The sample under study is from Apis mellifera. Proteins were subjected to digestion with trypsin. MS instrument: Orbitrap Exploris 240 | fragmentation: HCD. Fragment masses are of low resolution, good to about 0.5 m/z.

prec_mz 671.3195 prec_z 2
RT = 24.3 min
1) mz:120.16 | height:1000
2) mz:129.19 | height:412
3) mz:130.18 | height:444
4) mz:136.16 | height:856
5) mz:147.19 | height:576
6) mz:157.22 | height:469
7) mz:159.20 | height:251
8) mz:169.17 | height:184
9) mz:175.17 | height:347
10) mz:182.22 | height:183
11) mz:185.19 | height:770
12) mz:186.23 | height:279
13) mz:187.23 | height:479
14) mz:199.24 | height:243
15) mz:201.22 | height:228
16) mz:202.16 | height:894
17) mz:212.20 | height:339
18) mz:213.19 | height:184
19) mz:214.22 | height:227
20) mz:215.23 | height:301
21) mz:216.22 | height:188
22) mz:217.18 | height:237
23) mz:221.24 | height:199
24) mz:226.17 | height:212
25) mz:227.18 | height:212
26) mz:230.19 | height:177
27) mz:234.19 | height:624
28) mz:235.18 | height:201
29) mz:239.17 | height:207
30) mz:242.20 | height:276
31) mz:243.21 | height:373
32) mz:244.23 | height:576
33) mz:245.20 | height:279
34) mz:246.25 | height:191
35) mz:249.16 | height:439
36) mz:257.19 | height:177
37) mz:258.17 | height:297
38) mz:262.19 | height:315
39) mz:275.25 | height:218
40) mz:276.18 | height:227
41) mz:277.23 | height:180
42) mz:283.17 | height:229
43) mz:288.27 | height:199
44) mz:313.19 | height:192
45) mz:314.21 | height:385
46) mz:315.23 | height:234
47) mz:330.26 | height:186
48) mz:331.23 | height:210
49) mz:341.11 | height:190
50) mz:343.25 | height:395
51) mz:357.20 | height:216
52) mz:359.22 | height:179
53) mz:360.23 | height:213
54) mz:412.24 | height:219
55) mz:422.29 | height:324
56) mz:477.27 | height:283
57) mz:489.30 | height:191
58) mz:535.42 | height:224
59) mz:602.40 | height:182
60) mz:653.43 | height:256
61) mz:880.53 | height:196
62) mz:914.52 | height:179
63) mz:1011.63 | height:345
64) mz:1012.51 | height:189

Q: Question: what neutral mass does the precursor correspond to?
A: Subtract 1.00728 from the m/z and multiply the result by 2: 1340.624 Da.

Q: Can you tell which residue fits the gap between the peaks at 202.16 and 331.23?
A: Delta = 129.07; match: glutamate (E) (residue mass 129.04).

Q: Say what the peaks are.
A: 120.16: imm(F), 202.16: b2, 136.16: imm(Y), 185.19: b2-NH3, 147.19: y1, 129.19: y1-H2O, 314.21: b3-NH3, 1011.63: y8, 422.29: y3, 258.17: y2-NH3, 535.42: y4, 275.25: y2, 331.23: b3, 313.19: b3-H2O, 1012.51: y8 iso1, 914.52: y7, 257.19: y2-H2O

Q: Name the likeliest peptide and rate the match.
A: SNEPSYELFQK
Probability correct: 0.99

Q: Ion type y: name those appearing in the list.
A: y1, y2, y3, y4, y7 and y8.